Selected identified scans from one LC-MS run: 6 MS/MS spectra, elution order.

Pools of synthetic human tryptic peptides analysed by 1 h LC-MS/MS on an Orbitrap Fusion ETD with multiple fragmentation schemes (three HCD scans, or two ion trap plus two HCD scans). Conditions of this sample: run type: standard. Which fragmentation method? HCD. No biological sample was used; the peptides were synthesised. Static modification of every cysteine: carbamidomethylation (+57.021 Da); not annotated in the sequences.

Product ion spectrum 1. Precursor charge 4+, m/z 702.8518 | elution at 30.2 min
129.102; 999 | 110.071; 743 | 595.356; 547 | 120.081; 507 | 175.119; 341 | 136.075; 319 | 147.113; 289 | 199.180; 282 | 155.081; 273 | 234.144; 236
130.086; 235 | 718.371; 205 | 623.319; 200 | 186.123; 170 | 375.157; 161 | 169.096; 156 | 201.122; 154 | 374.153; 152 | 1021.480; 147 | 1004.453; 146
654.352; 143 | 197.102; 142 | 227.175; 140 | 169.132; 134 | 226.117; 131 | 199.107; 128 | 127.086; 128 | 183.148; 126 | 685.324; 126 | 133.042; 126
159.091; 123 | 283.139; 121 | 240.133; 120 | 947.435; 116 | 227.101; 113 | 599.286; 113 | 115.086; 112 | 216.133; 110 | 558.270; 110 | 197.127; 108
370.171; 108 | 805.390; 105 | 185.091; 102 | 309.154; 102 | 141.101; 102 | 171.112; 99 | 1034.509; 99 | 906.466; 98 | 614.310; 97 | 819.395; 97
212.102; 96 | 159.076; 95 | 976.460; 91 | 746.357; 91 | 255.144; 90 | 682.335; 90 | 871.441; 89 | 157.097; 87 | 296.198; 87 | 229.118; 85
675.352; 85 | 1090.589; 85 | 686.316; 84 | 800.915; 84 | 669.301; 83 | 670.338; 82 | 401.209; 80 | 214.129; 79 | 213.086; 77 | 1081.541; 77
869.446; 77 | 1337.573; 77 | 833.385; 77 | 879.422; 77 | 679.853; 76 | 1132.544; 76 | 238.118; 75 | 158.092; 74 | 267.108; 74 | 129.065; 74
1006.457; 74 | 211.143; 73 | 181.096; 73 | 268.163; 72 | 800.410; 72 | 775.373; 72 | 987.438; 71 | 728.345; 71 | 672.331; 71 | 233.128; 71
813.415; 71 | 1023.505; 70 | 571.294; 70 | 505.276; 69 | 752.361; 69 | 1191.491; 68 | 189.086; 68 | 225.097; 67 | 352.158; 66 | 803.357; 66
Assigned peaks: 110.071 is H immonium, 120.081 is F immonium, 129.102 is y1-18, 130.086 is y1-17, 147.113 is y1, 197.102 is b2-17, 212.102 is int. PGG, 214.129 is b2, 216.133 is y2-18, 234.144 is y2, 558.270 is b12-17^2+, 571.294 is a7, 599.286 is b7, 614.310 is b13-18^2+, 623.319 is b13^2+, 669.301 is y12^2+, 679.853 is b14^2+, 682.335 is y6, 728.345 is b8-18, 746.357 is b8, 805.390 is a9, 819.395 is y7, 833.385 is b9, 947.435 is b10, 976.460 is a11, 987.438 is b11-17, 1004.453 is b11, 1023.505 is y19-17^2+, 1132.544 is b12, 1337.573 is y12
Candidate: GRPGGSSFSNGKILISESTNHETAFSK (confidence 99%)

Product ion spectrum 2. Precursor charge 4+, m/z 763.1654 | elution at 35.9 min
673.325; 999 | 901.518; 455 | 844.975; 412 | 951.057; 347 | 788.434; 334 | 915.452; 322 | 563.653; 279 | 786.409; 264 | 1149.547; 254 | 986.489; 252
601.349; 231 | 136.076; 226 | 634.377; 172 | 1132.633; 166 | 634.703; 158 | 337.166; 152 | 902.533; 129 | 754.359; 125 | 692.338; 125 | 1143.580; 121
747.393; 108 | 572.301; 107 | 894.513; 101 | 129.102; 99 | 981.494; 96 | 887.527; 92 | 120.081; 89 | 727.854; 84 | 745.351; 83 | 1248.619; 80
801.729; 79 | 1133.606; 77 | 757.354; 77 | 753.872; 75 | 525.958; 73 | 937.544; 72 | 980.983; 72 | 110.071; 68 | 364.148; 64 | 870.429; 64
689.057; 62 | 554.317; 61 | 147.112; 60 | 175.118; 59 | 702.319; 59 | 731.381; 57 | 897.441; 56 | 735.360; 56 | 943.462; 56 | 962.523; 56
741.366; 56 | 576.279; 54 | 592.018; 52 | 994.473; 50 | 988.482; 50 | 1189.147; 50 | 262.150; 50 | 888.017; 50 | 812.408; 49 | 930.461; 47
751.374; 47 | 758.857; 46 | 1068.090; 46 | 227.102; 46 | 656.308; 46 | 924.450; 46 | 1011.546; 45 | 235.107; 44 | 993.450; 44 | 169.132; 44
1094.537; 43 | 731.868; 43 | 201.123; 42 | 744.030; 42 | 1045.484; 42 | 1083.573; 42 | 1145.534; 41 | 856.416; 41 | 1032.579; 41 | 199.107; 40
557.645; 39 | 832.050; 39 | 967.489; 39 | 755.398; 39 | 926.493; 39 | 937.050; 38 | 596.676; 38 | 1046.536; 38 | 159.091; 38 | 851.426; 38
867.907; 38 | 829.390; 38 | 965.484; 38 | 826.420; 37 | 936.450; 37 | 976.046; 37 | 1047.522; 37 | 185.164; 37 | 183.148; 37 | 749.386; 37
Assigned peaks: 136.076 is Y immonium, 175.118 is y1, 199.107 is int. TP, 235.107 is int. YA, 262.150 is y2, 337.166 is y6^2+, 364.148 is int. YAE, 525.958 is b14^3+, 563.653 is b15^3+, 576.279 is y5, 601.349 is b16^3+, 634.377 is b17^3+, 656.308 is y6-17, 673.325 is y6, 786.409 is y7, 788.434 is b14^2+, 844.975 is b15^2+, 897.441 is y8-18, 901.518 is b16^2+, 915.452 is y8, 951.057 is b17^2+, 986.489 is y9, 1032.579 is b18^2+, 1068.090 is b19^2+, 1132.633 is b20^2+, 1149.547 is y10, 1248.619 is y11
Candidate: ITRPSQRPKTPPTDIIVYAELPNAESR (confidence 90%)

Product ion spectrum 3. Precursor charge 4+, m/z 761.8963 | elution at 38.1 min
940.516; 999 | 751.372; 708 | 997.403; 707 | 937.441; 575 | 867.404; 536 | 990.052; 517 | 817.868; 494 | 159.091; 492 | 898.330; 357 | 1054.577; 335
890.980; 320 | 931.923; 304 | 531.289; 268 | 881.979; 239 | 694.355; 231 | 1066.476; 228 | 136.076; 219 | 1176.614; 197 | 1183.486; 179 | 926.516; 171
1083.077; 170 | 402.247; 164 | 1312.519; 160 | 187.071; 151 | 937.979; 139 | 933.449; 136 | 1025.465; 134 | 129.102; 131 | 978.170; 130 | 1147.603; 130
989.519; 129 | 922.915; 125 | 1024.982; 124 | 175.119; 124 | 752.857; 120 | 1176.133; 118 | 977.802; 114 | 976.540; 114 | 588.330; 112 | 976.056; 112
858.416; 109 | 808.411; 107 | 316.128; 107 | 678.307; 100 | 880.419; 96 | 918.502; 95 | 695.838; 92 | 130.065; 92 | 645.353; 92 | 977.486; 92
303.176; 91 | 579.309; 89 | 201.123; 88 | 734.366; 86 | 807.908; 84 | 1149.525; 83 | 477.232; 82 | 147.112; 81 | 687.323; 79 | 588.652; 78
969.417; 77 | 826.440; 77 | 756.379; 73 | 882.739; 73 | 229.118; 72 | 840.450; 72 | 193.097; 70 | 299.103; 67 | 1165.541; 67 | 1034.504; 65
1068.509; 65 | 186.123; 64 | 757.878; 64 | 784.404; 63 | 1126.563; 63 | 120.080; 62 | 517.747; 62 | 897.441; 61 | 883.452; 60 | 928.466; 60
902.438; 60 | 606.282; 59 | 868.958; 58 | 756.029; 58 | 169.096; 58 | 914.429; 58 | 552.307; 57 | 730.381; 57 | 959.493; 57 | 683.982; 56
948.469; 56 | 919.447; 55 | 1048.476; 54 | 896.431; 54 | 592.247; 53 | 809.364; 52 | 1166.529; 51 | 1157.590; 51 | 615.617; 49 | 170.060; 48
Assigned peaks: 136.076 is Y immonium, 175.119 is y1, 303.176 is y2, 402.247 is y3, 477.232 is b9-17^2+, 531.289 is y4, 694.355 is y5, 751.372 is y6, 784.404 is b22^3+, 840.450 is b15^2+, 880.419 is y7, 881.979 is b16-18^2+, 890.980 is b16^2+, 937.441 is y8, 940.516 is b17^2+, 990.052 is b18^2+, 1048.476 is y9-18, 1054.577 is b19^2+, 1066.476 is y9, 1083.077 is b20^2+, 1147.603 is b21^2+, 1165.541 is y10, 1176.133 is b22^2+
Candidate: LGSQEGRELLTRPEITVVEGEGYEVQR (confidence 90%)

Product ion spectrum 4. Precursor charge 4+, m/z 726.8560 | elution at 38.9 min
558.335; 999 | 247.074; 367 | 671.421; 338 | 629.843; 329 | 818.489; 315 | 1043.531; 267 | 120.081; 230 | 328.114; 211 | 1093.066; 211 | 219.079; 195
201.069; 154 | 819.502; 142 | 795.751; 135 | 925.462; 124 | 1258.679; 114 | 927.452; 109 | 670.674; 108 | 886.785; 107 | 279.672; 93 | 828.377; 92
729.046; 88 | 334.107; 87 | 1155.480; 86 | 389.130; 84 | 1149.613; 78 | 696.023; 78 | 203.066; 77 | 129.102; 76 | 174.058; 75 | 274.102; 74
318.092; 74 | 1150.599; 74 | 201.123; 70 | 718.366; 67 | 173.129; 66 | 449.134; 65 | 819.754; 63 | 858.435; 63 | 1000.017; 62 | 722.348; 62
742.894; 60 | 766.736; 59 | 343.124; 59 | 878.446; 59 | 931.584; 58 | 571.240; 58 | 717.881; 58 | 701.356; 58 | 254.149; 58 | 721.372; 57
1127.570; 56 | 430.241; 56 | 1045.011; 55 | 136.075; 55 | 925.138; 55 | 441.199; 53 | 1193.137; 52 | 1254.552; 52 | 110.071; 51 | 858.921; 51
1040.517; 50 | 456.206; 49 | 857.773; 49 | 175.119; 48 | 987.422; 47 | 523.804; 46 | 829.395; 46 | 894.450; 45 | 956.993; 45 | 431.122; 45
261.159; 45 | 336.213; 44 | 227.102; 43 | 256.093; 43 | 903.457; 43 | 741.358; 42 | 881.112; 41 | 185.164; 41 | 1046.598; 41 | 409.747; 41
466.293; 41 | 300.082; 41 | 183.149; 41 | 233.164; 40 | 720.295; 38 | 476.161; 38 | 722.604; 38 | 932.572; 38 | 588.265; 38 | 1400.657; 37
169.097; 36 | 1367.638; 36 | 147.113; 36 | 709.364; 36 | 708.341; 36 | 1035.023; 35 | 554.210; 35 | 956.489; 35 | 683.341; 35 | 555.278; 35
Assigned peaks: 120.081 is F immonium, 129.102 is y1-18, 147.113 is y1, 169.097 is int. PA, 173.129 is int. SL-28, 201.123 is int. SL, 203.066 is int. DS, 219.079 is a2, 227.102 is int. PE, 233.164 is int. LF-28, 247.074 is b2, 256.093 is int. SDA-18, 261.159 is int. LF, 274.102 is int. SDA, 279.672 is y5^2+, 300.082 is int. DSD-18, 318.092 is int. DSD, 328.114 is int. PDD, 334.107 is b3, 336.213 is y6^2+, 389.130 is int. DSDA, 409.747 is y7^2+, 430.241 is int. VSSR, 431.122 is b4-18, 441.199 is int. PDDL, 449.134 is b4, 466.293 is y8^2+, 523.804 is y9^2+, 554.210 is int. PEPDD, 558.335 is y5, 588.265 is int. PDDLF, 629.843 is y11^2+, 671.421 is y6, 696.023 is y19^3+, 722.348 is precursor-18^4+, 722.604 is precursor-17^4+, 729.046 is y20^3+, 742.894 is y13^2+, 766.736 is y21^3+, 795.751 is y22^3+, 818.489 is y7, 857.773 is y24^3+, 878.446 is y16^2+, 886.785 is y25^3+, 987.422 is b19^2+, 1000.017 is y18^2+, 1035.023 is y19-17^2+, 1043.531 is y19^2+, 1046.598 is y9, 1093.066 is y20^2+, 1149.613 is y21^2+, 1258.679 is y11
Candidate: MDSDASLVSSRPSSPEPDDLFLPARSK (confidence 99%)

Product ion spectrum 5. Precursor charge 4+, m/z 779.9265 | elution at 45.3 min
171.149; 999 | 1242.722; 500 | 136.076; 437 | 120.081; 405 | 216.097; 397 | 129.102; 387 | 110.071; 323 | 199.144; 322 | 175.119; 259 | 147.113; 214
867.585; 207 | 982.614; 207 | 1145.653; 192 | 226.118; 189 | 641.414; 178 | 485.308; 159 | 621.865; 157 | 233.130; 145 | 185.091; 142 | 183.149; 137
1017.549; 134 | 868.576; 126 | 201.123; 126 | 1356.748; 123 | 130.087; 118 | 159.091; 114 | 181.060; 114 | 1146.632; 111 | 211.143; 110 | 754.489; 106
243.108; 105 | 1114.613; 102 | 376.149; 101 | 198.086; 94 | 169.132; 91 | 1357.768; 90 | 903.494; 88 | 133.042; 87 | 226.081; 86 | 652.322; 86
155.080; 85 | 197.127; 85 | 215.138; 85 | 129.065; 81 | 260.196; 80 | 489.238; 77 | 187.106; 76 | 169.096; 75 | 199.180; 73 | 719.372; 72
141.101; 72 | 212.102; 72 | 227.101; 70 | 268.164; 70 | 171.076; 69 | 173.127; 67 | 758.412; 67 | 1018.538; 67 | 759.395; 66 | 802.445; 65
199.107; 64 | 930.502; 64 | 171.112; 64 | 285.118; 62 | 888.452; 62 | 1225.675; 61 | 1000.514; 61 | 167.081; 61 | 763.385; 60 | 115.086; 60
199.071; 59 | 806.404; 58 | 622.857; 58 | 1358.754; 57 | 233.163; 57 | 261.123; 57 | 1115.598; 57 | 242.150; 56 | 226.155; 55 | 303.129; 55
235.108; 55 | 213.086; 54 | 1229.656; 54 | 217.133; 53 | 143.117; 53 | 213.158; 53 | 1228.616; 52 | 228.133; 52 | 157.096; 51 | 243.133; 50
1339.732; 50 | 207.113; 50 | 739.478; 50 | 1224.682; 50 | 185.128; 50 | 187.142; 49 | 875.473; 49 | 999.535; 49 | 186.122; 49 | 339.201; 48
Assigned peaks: 120.081 is F immonium, 129.102 is y1-18, 130.087 is y1-17, 136.076 is Y immonium, 147.113 is y1, 171.149 is a2, 199.144 is b2, 260.196 is y2, 268.164 is b3-18, 285.118 is int. SQS-18, 303.129 is int. SQS, 339.201 is int. PQI, 376.149 is int. PYD, 485.308 is y4, 489.238 is int. PYDL, 621.865 is y10^2+, 641.414 is y5, 754.489 is y6, 867.585 is y7, 982.614 is y8, 999.535 is y17-18^2+, 1145.653 is y9, 1225.675 is y10-17, 1229.656 is b22-18^2+, 1242.722 is y10, 1339.732 is y11-17, 1356.748 is y11
Candidate: VVSQSFIRALNQTTSQNPYDLIRPQIK (confidence 90%)

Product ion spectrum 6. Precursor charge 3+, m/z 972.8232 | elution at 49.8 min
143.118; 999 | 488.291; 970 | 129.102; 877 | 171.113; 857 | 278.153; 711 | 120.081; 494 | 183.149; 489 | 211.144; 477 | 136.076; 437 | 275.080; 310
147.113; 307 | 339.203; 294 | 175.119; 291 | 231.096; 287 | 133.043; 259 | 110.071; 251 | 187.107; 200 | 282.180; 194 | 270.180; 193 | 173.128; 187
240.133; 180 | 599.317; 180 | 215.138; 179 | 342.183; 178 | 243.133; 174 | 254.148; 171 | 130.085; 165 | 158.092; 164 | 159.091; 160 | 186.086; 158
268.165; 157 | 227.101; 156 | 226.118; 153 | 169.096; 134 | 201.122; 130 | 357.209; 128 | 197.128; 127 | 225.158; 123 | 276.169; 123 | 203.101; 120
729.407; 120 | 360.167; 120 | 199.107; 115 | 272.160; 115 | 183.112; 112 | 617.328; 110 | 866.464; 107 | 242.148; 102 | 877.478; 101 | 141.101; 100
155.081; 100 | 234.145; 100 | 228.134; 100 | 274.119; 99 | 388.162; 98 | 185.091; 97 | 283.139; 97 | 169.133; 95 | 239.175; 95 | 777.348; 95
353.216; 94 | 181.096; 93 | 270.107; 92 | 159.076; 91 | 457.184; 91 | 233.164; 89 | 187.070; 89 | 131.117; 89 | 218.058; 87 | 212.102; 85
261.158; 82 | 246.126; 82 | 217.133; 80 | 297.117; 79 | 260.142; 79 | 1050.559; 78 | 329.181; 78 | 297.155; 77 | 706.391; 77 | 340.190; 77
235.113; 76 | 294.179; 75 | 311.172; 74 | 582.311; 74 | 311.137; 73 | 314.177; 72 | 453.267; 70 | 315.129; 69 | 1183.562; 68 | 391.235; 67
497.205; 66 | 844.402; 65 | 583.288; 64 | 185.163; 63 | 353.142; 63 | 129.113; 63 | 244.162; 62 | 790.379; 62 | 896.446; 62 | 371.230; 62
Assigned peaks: 120.081 is F immonium, 129.102 is y1-18, 130.085 is y1-17, 133.043 is C(cam) immonium, 136.076 is Y immonium, 143.118 is a2, 147.113 is y1, 171.113 is b2, 228.134 is int. GGL, 254.148 is int. GLT-18, 260.142 is y2-18, 270.180 is b3, 272.160 is int. GLT, 275.080 is int. CGG, 278.153 is y2, 329.181 is int. GGLT, 339.203 is b4-18, 342.183 is int. PIM, 357.209 is b4, 388.162 is int. LCGG, 391.235 is y3, 453.267 is int. LEPI, 488.291 is y4, 497.205 is int. GEYF, 599.317 is y5-18, 617.328 is y5, 877.478 is y7
Candidate: AVVSLCGGLTGTFKGQNGEYFLEPIMK (confidence 90%)